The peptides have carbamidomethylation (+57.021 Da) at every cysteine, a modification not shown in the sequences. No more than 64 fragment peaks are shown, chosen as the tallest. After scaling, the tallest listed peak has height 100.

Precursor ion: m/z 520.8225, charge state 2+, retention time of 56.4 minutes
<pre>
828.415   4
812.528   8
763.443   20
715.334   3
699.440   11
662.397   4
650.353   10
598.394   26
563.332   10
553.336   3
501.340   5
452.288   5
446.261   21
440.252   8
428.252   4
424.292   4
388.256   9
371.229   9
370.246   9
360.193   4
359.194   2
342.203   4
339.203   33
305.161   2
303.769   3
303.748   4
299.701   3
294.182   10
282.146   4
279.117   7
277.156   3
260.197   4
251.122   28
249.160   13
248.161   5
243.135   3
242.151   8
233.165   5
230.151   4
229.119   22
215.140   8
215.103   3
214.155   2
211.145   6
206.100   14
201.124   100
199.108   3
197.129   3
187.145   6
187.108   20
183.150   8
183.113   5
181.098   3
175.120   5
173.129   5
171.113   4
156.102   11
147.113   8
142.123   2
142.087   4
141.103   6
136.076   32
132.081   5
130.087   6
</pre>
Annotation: 130.087 (y1-NH3), 147.113 (y1), 201.124 (a2), 229.119 (b2), 260.197 (y2), 299.701 (y5^2), 339.203 (PIQ internal), 342.203 (b3), 370.246 (y3-H2O), 371.229 (y3-NH3), 388.256 (y3), 440.252 (TPIQ internal), 452.288 (PIQI internal), 501.340 (y4), 598.394 (y5), 699.440 (y6), 763.443 (b7-H2O), 812.528 (y7)
Plausible peptides:
1. DILTPIQIK [almost certain]
PTMs: none
Intensity explained: 47%
Residues the ladder does not order: D1-I2

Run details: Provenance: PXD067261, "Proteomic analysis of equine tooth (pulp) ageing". organism=Equus caballus. Conditions of this sample: material: dental pulp of cheek tooth; extract: guanidine hydrochloride extract. Protein cleavage by trypsin. Spectra from Q Exactive HF.